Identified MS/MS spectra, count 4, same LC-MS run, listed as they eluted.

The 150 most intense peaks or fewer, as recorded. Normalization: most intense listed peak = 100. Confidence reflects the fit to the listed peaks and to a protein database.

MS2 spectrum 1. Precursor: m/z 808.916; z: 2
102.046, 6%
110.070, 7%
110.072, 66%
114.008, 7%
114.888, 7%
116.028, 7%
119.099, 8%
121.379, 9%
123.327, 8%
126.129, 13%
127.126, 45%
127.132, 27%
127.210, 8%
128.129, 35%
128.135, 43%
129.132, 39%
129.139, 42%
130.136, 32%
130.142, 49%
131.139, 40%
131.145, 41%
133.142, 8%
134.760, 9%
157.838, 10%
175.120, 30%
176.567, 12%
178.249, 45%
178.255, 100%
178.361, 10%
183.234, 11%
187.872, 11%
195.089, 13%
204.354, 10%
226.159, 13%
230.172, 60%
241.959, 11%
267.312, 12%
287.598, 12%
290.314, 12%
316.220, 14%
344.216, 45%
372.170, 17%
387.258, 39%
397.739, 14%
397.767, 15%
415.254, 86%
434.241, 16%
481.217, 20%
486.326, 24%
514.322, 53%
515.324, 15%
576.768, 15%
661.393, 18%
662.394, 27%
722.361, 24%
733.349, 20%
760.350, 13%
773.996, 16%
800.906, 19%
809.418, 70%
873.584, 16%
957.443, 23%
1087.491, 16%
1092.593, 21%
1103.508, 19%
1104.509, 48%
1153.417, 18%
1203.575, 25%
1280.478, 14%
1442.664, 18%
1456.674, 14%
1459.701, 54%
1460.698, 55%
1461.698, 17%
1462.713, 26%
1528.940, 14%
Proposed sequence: [TMT6plex]-NAVFHSAYHGER (high, 90%)
PTMs: a TMT 6/10/11-plex tag on the N-terminus
Matched intensity: 49%
Backbone bonds with an ion: 5 of 11
Annotation:
- 415.254: b2
- 110.072: H immonium
- 230.172: whole tag
- 514.322: b3
- 130.142: reporter
- 127.126: reporter
- 344.216: b1
- 128.135: reporter
- 129.139: reporter
- 131.145: reporter
- 131.139: reporter
- 387.258: a2
- 129.132: reporter
- 128.129: reporter
- 130.136: reporter
- 175.120: y1
- 127.132: reporter
- 486.326: a3
- 481.217: y4-NH3
- 1103.508: y9
- 661.393: b4
- 372.170: internal FHS
- 434.241: b6-H2O 2+
- 515.324: b3 iso1
- 316.220: a1
- 126.129: reporter

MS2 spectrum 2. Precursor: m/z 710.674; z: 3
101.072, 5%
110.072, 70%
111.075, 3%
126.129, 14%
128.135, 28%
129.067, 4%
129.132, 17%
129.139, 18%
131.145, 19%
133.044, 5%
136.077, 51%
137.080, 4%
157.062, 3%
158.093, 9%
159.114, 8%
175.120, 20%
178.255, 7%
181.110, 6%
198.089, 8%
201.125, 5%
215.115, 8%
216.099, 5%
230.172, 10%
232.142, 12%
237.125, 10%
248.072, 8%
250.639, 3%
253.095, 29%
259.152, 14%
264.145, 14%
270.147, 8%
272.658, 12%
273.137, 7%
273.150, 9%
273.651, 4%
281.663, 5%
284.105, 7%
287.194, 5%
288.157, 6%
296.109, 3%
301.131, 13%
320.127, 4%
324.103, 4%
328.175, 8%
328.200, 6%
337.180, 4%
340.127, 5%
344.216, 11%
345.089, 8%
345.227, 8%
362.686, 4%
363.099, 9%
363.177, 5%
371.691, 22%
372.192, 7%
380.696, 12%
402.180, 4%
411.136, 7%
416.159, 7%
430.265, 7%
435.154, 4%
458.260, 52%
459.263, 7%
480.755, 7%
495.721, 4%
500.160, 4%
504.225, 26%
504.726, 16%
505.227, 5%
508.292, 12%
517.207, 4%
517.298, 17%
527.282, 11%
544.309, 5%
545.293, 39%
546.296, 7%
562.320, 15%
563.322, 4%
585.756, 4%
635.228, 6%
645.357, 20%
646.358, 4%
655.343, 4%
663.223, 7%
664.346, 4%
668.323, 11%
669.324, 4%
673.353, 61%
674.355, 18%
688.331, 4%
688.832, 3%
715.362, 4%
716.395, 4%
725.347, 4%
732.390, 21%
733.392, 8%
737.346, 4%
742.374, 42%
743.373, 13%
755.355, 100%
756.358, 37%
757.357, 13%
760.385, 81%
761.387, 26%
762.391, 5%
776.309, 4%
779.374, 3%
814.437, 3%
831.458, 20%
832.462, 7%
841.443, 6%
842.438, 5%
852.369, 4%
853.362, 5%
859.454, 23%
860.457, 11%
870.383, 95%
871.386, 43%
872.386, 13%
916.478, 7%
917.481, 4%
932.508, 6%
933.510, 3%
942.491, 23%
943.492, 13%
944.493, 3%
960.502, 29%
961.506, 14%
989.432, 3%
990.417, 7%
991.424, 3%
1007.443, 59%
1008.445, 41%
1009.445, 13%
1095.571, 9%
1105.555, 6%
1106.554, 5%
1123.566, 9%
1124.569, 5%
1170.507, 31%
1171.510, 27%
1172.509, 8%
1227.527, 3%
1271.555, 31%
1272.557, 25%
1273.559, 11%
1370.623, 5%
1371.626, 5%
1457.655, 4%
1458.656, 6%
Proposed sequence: [TMT6plex]-GGNSQSVTYHDSC[Carbamidomethyl]YLGR (very high, 99%)
PTMs: a TMT 6/10/11-plex tag on the N-terminus and carbamidomethylation on C13
Matched intensity: 87%
Backbone bonds with an ion: 16 of 16
Annotation:
- 755.355: y6
- 870.383: y7
- 760.385: b6
- 110.072: H immonium
- 673.353: b5
- 1007.443: y8
- 458.260: b3
- 136.077: Y immonium
- 871.386: y7 iso1
- 742.374: b6-H2O
- 1008.445: y8 iso1
- 545.293: b4
- 756.358: y6 iso1
- 1271.555: y10
- 1170.507: y9
- 253.095: internal HD
- 960.502: b8
- 128.135: reporter
- 1171.510: y9 iso1
- 504.225: y8 2+
- 761.387: b6 iso1
- 1272.557: y10 iso1
- 859.454: b7
- 942.491: b8-H2O
- 732.390: a6
- 645.357: a5
- 831.458: a7
- 175.120: y1
- 131.145: reporter
- 674.355: b5 iso1
- 129.139: reporter
- 129.132: reporter
- 517.298: a4
- 504.726: y8 2+ iso1
- 961.506: b8 iso1
- 126.129: reporter
- 943.492: b8-H2O iso1
- 1009.445: y8 iso2
- 757.357: y6 iso2
- 872.386: y7 iso2
- 301.131: internal YH
- 743.373: b6-H2O iso1
- 508.292: y4
- 232.142: y2
- 344.216: b2
- 1273.559: y10 iso2
- 527.282: b4-H2O
- 668.323: y5
- 860.457: b7 iso1
- 230.172: whole tag
- 158.093: y1-NH3
- 1123.566: b9
- 363.099: internal DSC[Carbamidomethyl]
- 1095.571: a9
- 345.227: y3
- 345.089: internal DSC[Carbamidomethyl]-H2O
- 270.147: internal SVT-H2O
- 215.115: y2-NH3
- 733.392: a6 iso1
- 1172.509: y9 iso2
- 248.072: internal SC[Carbamidomethyl]
- 198.089: internal SQ-H2O
- 546.296: b4 iso1
- 459.263: b3 iso1
- 411.136: internal SC[Carbamidomethyl]Y
- 416.159: internal YHD
- 832.462: a7 iso1
- 430.265: a3
- 273.137: internal YH-CO
- 990.417: y8-NH3
- 1105.555: b9-H2O
- 932.508: a8
- 288.157: internal SVT
- 1458.656: y12 iso1
- 841.443: b7-H2O
- 328.200: y3-NH3
- 1371.626: y11 iso1
- 853.362: y7-NH3
- 762.391: b6 iso2
- 1370.623: y11
- 201.125: internal VT
- 340.127: internal HDS
- 1124.569: b9 iso1
- 287.194: b1
- 1106.554: b9-H2O iso1
- 101.072: Q immonium
- 133.044: C(cam) immonium
- 505.227: y8 2+ iso2
- 216.099: internal SQ
- 852.369: y7-H2O
- 500.160: internal HDSC[Carbamidomethyl]
- 1457.655: y12
- 517.207: internal TYHD
- 655.343: b5-H2O
- 737.346: y6-H2O
- 669.324: y5 iso1
- 646.358: a5 iso1
- 402.180: internal TYH
- 324.103: internal C[Carbamidomethyl]Y
- 137.080: Y immonium iso1
- 688.331: b11 2+
- 585.756: y9 2+
- 933.510: a8 iso1
- 688.832: b11 2+ iso1
- 111.075: H immonium iso1
- 944.493: b8-H2O iso2
- 296.109: internal C[Carbamidomethyl]Y-CO
- 989.432: y8-H2O
- 991.424: y8-NH3 iso1

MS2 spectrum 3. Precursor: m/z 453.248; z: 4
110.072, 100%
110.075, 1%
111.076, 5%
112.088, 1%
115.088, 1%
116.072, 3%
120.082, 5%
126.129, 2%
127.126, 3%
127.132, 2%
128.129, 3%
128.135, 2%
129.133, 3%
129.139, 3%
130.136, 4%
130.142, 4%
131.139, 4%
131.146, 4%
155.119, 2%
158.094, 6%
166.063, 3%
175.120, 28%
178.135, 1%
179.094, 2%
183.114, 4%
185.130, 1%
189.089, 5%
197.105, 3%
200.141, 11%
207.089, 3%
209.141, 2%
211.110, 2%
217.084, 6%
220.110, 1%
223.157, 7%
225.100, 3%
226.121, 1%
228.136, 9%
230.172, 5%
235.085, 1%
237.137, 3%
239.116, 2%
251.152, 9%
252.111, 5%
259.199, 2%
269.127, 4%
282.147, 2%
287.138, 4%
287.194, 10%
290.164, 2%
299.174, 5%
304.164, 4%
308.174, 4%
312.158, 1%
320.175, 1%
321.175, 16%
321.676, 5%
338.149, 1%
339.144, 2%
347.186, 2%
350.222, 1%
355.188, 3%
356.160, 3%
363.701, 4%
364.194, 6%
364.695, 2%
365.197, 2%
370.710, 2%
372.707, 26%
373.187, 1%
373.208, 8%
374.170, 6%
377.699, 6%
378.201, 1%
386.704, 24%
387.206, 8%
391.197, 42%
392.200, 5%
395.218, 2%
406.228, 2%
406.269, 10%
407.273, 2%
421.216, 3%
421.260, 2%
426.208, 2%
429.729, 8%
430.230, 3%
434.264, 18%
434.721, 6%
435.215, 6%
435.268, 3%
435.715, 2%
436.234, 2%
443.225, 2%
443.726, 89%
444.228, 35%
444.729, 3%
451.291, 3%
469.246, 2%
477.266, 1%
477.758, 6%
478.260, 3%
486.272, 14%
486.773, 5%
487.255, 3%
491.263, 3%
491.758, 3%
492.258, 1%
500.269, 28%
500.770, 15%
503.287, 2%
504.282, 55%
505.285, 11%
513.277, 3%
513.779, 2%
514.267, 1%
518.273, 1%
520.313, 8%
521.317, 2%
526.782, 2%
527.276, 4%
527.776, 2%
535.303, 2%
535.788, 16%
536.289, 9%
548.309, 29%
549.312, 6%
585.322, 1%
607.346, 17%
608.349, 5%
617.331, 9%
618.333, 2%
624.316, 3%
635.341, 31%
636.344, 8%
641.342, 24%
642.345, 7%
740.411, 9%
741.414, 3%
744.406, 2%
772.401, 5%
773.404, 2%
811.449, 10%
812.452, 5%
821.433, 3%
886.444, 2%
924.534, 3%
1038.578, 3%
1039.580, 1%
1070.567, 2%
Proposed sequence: [TMT6plex]-GFNSHNLAVHLSER (very high, 99%)
PTMs: a TMT 6/10/11-plex tag on the N-terminus
Matched intensity: 87%
Backbone bonds with an ion: 13 of 13
Annotation:
- 110.072: H immonium
- 443.726: b6 2+
- 504.282: y4
- 391.197: y3
- 444.228: b6 2+ iso1
- 635.341: b4
- 548.309: b3
- 500.269: b7 2+
- 175.120: y1
- 386.704: b5 2+
- 641.342: y5
- 434.264: b2
- 607.346: a4
- 321.175: y5 2+
- 535.788: b8 2+
- 500.770: b7 2+ iso1
- 486.272: y4-H2O
- 200.141: internal NL-CO
- 505.285: y4 iso1
- 406.269: a2
- 811.449: y7
- 287.194: b1
- 617.331: b4-H2O
- 740.411: y6
- 228.136: internal NL
- 251.152: internal HL
- 536.289: b8 2+ iso1
- 387.206: b5 2+ iso1
- 520.313: a3
- 636.344: b4 iso1
- 223.157: internal HL-CO
- 642.345: y5 iso1
- 434.721: b6-H2O 2+
- 374.170: y3-NH3
- 435.215: b6-NH3 2+
- 217.084: internal SE
- 377.699: b5-H2O 2+
- 549.312: b3 iso1
- 158.094: y1-NH3
- 252.111: internal HN
- 392.200: y3 iso1
- 299.174: internal NLA
- 321.676: y5 2+ iso1
- 189.089: internal SE-CO
- 120.082: F immonium
- 111.076: H immonium iso1
- 230.172: whole tag
- 772.401: b5
- 812.452: y7 iso1
- 608.349: a4 iso1
- 130.142: reporter
- 304.164: y2
- 527.276: b8-NH3 2+
- 131.139: reporter
- 130.136: reporter
- 308.174: internal AVH
- 131.146: reporter
- 287.138: y2-NH3
- 129.139: reporter
- 237.137: internal VH
- 129.133: reporter
- 487.255: y4-NH3
- 127.126: reporter
- 225.100: internal SH
- 491.758: b7-NH3 2+
- 128.129: reporter
- 741.414: y6 iso1
- 444.729: b6 2+ iso2
- 1038.578: y9
- 197.105: internal SH-CO
- 624.316: y5-NH3
- 435.268: b2 iso1
- 207.089: internal SH-H2O
- 924.534: y8
- 491.263: b7-H2O 2+
- 436.234: b10 3+
- 128.135: reporter
- 527.776: b8-NH3 2+ iso1
- 127.132: reporter
- 126.129: reporter
- 435.715: b6-NH3 2+ iso1
- 339.144: internal NSH
- 773.404: b5 iso1
- 618.333: b4-H2O iso1
- 259.199: a1
- 744.406: a5
- 886.444: b6
- 365.197: internal HNL
- 407.273: a2 iso1
- 521.317: a3 iso1
- 370.710: y6 2+
- 406.228: y7 2+
- 1070.567: b8
- 421.260: internal LAVH
- 526.782: b8-H2O 2+
- 209.141: internal VH-CO
- 350.222: internal VHL
- 1039.580: y9 iso1
- 185.130: internal LA
- 585.322: b9 2+
- 492.258: b7-NH3 2+ iso1
- 378.201: b5-H2O 2+ iso1
- 373.187: y3-H2O
- 112.088: R-NH3 immonium

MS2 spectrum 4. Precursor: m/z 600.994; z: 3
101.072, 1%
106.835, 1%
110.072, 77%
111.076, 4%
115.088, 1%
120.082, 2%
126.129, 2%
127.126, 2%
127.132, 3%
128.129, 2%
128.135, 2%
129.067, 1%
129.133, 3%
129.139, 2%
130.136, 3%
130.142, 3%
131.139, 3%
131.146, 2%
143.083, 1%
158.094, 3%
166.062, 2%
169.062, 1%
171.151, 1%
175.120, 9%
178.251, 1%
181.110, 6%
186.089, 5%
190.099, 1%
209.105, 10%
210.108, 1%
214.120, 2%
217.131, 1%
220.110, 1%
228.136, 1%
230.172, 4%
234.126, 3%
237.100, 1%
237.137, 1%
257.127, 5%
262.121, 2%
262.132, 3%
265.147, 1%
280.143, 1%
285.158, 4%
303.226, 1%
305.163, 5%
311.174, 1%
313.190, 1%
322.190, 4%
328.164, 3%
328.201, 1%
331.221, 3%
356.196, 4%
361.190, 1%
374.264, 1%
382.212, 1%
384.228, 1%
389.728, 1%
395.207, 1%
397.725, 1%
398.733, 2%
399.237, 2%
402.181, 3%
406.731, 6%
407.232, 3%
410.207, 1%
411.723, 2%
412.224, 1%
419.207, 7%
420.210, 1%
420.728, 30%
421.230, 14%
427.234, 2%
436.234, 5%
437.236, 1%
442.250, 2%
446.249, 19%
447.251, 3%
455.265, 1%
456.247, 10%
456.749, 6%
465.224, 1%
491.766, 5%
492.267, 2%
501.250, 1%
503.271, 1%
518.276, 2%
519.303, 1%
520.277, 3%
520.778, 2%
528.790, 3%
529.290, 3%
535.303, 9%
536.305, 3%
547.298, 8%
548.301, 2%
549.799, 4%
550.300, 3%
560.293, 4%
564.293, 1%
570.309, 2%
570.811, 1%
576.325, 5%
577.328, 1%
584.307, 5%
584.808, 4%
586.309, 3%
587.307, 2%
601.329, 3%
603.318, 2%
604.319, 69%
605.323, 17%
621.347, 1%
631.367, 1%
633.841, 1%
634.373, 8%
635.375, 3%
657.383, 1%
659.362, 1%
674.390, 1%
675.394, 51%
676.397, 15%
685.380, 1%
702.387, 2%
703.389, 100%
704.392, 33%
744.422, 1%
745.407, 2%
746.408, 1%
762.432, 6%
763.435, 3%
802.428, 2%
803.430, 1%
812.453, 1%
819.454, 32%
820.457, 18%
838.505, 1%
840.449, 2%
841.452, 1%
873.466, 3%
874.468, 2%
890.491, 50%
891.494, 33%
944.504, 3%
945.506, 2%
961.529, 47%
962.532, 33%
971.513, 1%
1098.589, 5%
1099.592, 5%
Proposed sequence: [TMT6plex]-TDTGVHAAGQVVNFR (very high, 99%)
PTMs: a TMT 6/10/11-plex tag on the N-terminus
Matched intensity: 92%
Backbone bonds with an ion: 14 of 14
Annotation:
- 703.389: b5
- 110.072: H immonium
- 604.319: b4
- 675.394: a5
- 890.491: y8
- 961.529: y9
- 704.392: b5 iso1
- 962.532: y9 iso1
- 891.494: y8 iso1
- 819.454: y7
- 420.728: b6 2+
- 446.249: b2
- 820.457: y7 iso1
- 605.323: b4 iso1
- 676.397: a5 iso1
- 421.230: b6 2+ iso1
- 209.105: internal HA
- 456.247: b7 2+
- 175.120: y1
- 535.303: y4
- 547.298: b3
- 634.373: y5
- 419.207: y3-NH3
- 181.110: internal HA-CO
- 456.749: b7 2+ iso1
- 762.432: y6
- 257.127: internal AGQ
- 1098.589: y10
- 305.163: y2-NH3
- 584.307: b10 2+
- 186.089: internal GQ
- 436.234: y3
- 1099.592: y10 iso1
- 576.325: a4
- 491.766: b8 2+
- 285.158: internal GQV
- 356.196: internal AGQV
- 584.808: b10 2+ iso1
- 322.190: y2
- 230.172: whole tag
- 111.076: H immonium iso1
- 549.799: y10 2+
- 635.375: y5 iso1
- 520.277: b9 2+
- 550.300: y10 2+ iso1
- 328.164: internal AAGQ
- 586.309: b4-H2O
- 129.133: reporter
- 158.094: y1-NH3
- 127.132: reporter
- 130.136: reporter
- 763.435: y6 iso1
- 331.221: b1
- 873.466: y8-NH3
- 536.305: y4 iso1
- 234.126: internal NF-CO
- 130.142: reporter
- 447.251: b2 iso1
- 944.504: y9-NH3
- 131.139: reporter
- 128.135: reporter
- 129.139: reporter
- 492.267: b8 2+ iso1
- 131.146: reporter
- 128.129: reporter
- 840.449: b6
- 802.428: y7-NH3
- 411.723: b6-H2O 2+
- 127.126: reporter
- 745.407: y6-NH3
- 520.778: b9 2+ iso1
- 126.129: reporter
- 874.468: y8-NH3 iso1
- 518.276: y4-NH3
- 120.082: F immonium
- 214.120: internal VN
- 262.121: internal NF
- 548.301: b3 iso1
- 945.506: y9-NH3 iso1
- 587.307: b4-H2O iso1
- 685.380: b5-H2O
- 519.303: a3
- 143.083: internal AA
- 280.143: internal HAA
- 101.072: Q immonium
- 633.841: b11 2+
- 395.207: internal TGVH
- 812.453: a6
- 841.452: b6 iso1
- 313.190: internal VVN
- 803.430: y7-NH3 iso1
- 115.088: internal AA-CO
- 412.224: b6-H2O 2+ iso1
- 746.408: y6-NH3 iso1
- 384.228: internal GQVV
- 228.136: internal QV
- 303.226: a1
- 420.210: y3-NH3 iso1
- 129.067: internal AG
- 210.108: internal HA iso1
- 577.328: a4 iso1
- 237.137: internal VH
- 361.190: internal VNF
- 437.236: y3 iso1

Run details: Sampled organism(s): Desulfitobacterium hafniense DCB-2. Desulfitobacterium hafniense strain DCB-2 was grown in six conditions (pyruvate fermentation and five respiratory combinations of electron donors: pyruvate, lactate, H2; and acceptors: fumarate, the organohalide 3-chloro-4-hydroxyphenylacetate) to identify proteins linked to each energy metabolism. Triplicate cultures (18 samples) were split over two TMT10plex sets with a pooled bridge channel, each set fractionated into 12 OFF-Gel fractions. Conditions of this sample: strain: DCB-2; material: cells; extract: OFF-Gel peptide fraction; fraction: 10. Digested with trypsin. These are HCD spectra acquired on Orbitrap Fusion Lumos.